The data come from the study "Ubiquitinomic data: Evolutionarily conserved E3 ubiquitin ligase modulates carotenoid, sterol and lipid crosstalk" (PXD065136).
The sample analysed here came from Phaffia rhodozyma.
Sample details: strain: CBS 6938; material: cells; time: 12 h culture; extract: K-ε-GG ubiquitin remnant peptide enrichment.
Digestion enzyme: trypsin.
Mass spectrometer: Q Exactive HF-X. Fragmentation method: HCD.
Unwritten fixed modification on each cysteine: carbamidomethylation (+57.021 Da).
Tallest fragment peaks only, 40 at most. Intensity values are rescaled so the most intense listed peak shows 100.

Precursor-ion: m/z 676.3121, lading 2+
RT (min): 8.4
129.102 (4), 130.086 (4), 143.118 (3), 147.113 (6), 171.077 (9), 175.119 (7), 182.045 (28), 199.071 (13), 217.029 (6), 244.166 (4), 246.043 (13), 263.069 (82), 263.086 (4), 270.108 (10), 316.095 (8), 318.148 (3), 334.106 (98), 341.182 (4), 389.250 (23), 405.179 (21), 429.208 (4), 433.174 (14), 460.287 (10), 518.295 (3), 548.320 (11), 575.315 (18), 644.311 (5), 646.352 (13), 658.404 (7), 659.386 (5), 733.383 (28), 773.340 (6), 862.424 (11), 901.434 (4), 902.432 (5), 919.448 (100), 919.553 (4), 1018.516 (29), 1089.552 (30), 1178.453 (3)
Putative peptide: DM(+15.99)AVGESAGEK(+114.04)K
Chance of being right: 99%
Mods: oxidation on M2 and a diglycine remnant of ubiquitin on K11
Calculated mass: 1350.6085 Da
Precursor mass error: +0.8 ppm
Matched intensity: 81%
Backbone bonds with an ion: 10 of 11
Residues whose order the peaks leave open: D1-M2
Assignments: 129.102 y1-H2O, 130.086 y1-NH3, 147.113 y1, 199.071 b2-CH4SO, 263.069 b2, 270.108 b3-CH4SO, 316.095 b3-H2O, 318.148 int. M(+15.99)AV, 334.106 b3, 389.250 y2, 405.179 a4, 429.208 int. GEK(+114.04), 433.174 b4, 518.295 y3, 575.315 y4, 644.311 p-CH4SO++, 646.352 y5, 733.383 y6, 862.424 y7, 901.434 y8-H2O, 902.432 y8-H2O 13C, 919.448 y8, 1018.516 y9, 1089.552 y10